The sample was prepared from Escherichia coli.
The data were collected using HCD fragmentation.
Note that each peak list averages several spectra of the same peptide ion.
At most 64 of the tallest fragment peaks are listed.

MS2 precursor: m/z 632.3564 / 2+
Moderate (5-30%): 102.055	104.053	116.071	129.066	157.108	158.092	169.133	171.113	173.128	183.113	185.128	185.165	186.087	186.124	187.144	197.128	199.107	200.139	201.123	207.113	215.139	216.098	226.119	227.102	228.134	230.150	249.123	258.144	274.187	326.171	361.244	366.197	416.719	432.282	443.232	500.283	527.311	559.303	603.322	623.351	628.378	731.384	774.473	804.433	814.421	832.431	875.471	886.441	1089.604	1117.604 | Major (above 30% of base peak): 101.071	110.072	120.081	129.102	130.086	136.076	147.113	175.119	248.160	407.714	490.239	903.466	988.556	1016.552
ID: RFADLQTALTK (confident)
Calculated monoisotopic mass: 1262.6983 Da | Explained intensity: 65% | Cleavages seen: 7 of 10
Annotated peaks: 129.10 = y1-18, 147.11 = y1, 248.16 = y2, 903.47 = b8, 120.08 = immonium F, 407.71 = b7-18(2+), 130.09 = y1-17, 490.24 = b4, 1016.55 = b9, 988.56 = a9, 101.07 = immonium Q, 443.23 = b8-18(2+), 731.38 = b6, 215.14 = LT internal, 832.43 = b7, 230.15 = y2-18, 875.47 = a8, 416.72 = b7(2+), 603.32 = b5, 814.42 = b7-18, 361.24 = y3, 623.35 = precursor-18(2+), 197.13 = LT-18 internal, 1117.60 = b10, 1089.60 = a10, 366.20 = b6(2+), 187.14 = LT-28 internal, 559.30 = b10(2+), 804.43 = a7, 774.47 = y7, 185.13 = AL internal, 432.28 = y4, 886.44 = b8-17